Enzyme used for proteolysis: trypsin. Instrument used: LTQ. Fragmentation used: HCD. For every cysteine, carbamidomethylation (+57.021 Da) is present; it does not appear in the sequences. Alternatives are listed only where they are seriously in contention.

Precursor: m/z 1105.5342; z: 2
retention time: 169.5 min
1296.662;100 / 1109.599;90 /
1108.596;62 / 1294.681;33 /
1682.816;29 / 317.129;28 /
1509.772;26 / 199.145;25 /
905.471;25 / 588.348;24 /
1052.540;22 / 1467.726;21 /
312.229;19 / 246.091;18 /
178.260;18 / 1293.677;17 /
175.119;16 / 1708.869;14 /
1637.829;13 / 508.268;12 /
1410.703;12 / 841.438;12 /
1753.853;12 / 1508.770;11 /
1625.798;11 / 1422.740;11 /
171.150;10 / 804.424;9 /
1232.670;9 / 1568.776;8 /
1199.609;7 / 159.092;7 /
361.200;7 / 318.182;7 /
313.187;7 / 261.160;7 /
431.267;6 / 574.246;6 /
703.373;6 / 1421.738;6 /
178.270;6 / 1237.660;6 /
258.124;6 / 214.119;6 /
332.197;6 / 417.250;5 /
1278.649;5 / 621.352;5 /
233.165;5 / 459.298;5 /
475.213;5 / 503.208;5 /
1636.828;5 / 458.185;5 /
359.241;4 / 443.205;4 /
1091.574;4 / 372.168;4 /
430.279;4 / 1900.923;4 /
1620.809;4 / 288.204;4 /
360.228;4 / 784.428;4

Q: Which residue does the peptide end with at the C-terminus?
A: Arginine (R).

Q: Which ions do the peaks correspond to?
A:
175.119 y1+ +R
361.200 y2+ +W
508.268 y3+ +F
621.352 y4+ +I
841.438 y6+ +GY
1108.596 y9+ +PGL
1293.677 y11+ +GQ
1421.738 y12+ +Q
1508.770 y13+ +S
1636.828 y14+ +Q
246.091 b2+ +MN
317.129 b3+ +A
503.208 b4+ +W
574.246 b5+ +A
1091.574 y9-NH3+
475.213 a4+
372.168 internal-NAW
443.205 internal-NAWA
159.092 immonium W
1422.740 y12+ M+1

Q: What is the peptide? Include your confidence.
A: MNAWAQSQGQPGLGYIFWR (firm, 99%)

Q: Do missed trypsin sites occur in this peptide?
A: No missed cleavages.

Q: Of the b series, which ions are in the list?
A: b2, b3, b4 and b5.

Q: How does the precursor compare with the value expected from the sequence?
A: We calculate m/z 1105.5336, so the error is +0.5 ppm.

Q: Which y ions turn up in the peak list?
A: y1, y2, y3, y4, y6, y9, y11, y12, y13 and y14.